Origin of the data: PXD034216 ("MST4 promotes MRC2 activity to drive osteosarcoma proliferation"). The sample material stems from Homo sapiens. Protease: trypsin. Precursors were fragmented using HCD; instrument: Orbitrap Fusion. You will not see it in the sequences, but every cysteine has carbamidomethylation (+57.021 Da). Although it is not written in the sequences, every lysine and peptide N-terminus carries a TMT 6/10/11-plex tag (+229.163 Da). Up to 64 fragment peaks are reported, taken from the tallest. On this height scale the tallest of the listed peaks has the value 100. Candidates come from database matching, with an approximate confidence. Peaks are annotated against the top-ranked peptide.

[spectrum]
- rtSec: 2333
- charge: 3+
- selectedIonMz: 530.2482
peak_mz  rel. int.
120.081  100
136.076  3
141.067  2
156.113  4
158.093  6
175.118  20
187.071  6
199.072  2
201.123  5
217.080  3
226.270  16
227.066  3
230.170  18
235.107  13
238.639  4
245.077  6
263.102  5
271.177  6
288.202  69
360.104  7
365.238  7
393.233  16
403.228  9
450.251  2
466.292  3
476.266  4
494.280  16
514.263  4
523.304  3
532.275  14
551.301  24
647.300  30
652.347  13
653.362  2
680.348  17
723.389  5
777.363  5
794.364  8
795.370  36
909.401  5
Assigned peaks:
175.118 → y1
288.202 → y2
403.228 → y3
532.275 → y4
647.300 → y5
794.364 → y6
909.401 → y7
393.233 → b1
494.280 → b2
551.301 → b3
680.348 → b4
795.370 → b5
158.093 → y1-NH3
271.177 → y2-NH3
514.263 → y4-H2O
476.266 → b2-H2O
777.363 → b5-H2O
365.238 → a1
523.304 → a3
652.347 → a4
187.071 → int GE
217.080 → int ED-CO
227.066 → int ED-H2O
235.107 → int DF-CO
245.077 → int ED
263.102 → int DF
360.104 → int DED
120.081 → F immonium
136.076 → Y immonium
230.170 → tag ion
Best candidate: YTGEDFDEDLR (secure, 99%)
Modifications: only the fixed ones; Precursor mass error: -1.8 ppm; Share of listed intensity explained: 91%; Bonds covered: 10 of 10; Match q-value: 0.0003; From protein: Cytoplasmic dynein 1 heavy chain 1 (DYNC1H1, Q14204); Observed mass: 1587.723 Da; Order not fixed by the main ion series: none